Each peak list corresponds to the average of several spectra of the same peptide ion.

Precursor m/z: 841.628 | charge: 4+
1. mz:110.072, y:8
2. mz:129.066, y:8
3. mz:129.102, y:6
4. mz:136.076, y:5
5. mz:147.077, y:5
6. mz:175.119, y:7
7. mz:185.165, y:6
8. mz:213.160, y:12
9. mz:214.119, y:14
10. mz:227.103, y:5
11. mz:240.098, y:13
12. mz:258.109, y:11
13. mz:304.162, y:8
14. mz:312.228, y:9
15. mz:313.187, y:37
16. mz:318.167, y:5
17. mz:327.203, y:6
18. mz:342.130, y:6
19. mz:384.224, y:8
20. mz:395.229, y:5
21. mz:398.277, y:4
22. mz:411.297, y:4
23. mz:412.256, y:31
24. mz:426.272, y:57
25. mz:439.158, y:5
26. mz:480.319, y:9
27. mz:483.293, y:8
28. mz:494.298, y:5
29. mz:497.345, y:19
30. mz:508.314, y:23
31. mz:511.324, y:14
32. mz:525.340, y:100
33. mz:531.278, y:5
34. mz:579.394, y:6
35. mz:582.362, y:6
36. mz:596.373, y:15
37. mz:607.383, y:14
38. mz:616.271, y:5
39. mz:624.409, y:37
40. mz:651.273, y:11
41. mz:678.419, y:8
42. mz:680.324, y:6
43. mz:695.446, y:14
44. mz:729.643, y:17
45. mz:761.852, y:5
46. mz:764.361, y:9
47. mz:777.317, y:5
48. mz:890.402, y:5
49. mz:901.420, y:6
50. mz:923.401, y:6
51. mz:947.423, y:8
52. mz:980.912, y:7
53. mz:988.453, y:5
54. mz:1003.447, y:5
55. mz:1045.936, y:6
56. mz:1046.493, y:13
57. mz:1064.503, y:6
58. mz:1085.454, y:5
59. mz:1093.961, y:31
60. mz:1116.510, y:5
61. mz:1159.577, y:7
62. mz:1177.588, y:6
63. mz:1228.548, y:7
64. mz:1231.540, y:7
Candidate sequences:
#1 EQVGDEHIGVIPEDC(+57.02)YYKDQSHLSMEER (confident)
Modified residues: carbamidomethylation on C15; Molecular formula: C142H215N39O52S2; Theoretical neutral mass: 3362.4820 Da; Share of listed intensity explained: 32%; Protein match: Uridine kinase (udk, P0A8F4); Protein's organism: Escherichia coli; Order not fixed by the main ion series: E1-Q2, V3-I8, G9-V10, P12-E13, C15-Y16, S24-E26
Marked peaks:
imm H	110.072
imm Y	136.076
y1	175.119
b2-H2O	240.098
b2	258.109
y2	304.162
int. PED	342.130
int. GDEH	439.158
y10 2+	616.271
y5	651.273
y11 2+	680.324
y17 3+	729.643
y12 2+	761.852
y6	764.361
b7-H2O	777.317
b8-H2O	890.402
y7	901.420
y14 2+	923.401
b9-H2O	947.423
y15 2+	980.912
y8	988.453
b10-H2O	1046.493
b10	1064.503
y17-NH3 2+	1085.454
y17 2+	1093.961
y9	1116.510
b11-H2O	1159.577
b11	1177.588
y20 2+	1228.548
y10	1231.540

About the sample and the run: This one is from Escherichia coli. Precursors were fragmented using HCD.